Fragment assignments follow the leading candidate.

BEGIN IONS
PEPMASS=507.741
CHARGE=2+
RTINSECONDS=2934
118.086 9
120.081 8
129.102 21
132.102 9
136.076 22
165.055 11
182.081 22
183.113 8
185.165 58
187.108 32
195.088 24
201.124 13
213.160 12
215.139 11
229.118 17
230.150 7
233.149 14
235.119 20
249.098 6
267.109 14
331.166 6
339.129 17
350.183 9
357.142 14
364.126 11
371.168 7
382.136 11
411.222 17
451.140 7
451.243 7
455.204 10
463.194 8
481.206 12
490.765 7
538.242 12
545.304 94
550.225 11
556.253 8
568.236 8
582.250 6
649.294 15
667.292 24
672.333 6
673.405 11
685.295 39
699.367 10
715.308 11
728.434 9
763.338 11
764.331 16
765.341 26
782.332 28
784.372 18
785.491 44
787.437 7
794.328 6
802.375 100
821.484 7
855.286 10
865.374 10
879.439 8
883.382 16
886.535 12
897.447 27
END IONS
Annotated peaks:
132.102 y1
233.149 y2
267.109 b2
382.136 b3
481.206 b4
568.236 b5
782.332 b7
883.382 b8
215.139 y2-H2O
249.098 b2-H2O
364.126 b3-H2O
463.194 b4-H2O
550.225 b5-H2O
649.294 b6-H2O
865.374 b8-H2O
Best hit: EHDVSVDTI
Conf.: 0.99
Mods: none
Molecular formula: C42H67N11O18
Observed mass: 1013.467 Da
Residues whose order the peaks leave open: E1-H2, V6-D7

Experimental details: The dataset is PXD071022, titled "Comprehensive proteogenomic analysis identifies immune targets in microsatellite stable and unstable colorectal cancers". The specimen is from Homo sapiens. Experimental condition: material: primary tumor tissue (colon); clinical group: colorectal adenocarcinoma; extract: HLA class I peptides (W6/32 immunoprecipitation). These peptides were analyzed without prior protease digestion. Acquisition was done on Orbitrap Ascend.